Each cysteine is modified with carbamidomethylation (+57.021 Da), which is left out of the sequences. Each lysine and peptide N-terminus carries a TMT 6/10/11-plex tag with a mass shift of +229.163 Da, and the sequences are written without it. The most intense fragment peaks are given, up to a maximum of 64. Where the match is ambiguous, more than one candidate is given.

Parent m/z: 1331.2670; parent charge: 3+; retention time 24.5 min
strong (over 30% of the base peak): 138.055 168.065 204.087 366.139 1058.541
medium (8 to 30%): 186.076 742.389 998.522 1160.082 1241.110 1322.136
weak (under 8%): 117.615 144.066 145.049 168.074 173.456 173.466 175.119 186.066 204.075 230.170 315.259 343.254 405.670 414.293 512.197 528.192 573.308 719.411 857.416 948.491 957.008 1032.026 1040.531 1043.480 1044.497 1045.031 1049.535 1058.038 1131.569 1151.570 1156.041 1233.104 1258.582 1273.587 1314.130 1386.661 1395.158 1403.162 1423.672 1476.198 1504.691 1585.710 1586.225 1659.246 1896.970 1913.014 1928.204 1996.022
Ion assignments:
- 138.055: ox HexNAc fragment
- 144.066: ox HexNAc fragment
- 168.065: ox HexNAc-2H2O
- 175.119: y1+
- 186.076: ox HexNAc-H2O
- 204.087: ox HexNAc
- 230.170: intact tag
- 315.259: a1+
- 343.254: b1+
- 366.139: ox HexHexNAc
- 414.293: b2+
- 512.197: ox HexHexNAcFuc
- 528.192: ox Hex2HexNAc
- 742.389: y5+
- 857.416: y6+
- 957.008: Y0++
- 1043.480: y8+
- 1058.541: Y1++
- 1131.569: Y1+Fuc++
- 1160.082: Y2++
- 1233.104: Y2+Fuc++
- 1241.110: Y3++
- 1322.136: Y4++
- 1403.162: Y5++
- 1913.014: Y0+
Suggested sequence: LANLTQGEDQYYLR plus an N-glycan near 2077 Da; its composition is open, taking the precursor as the M+2 isotope peak - 0.90
Observed mass: 3990.779 Da

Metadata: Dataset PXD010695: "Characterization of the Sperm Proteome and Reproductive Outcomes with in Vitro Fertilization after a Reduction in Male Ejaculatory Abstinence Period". Organism of origin: Homo sapiens. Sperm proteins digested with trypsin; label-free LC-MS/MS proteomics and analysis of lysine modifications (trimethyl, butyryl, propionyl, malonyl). Conditions of this sample: material: sperm from semen; clinical group: normal. Proteolysis was carried out with trypsin. Instrument: Orbitrap Fusion; fragmentation: HCD.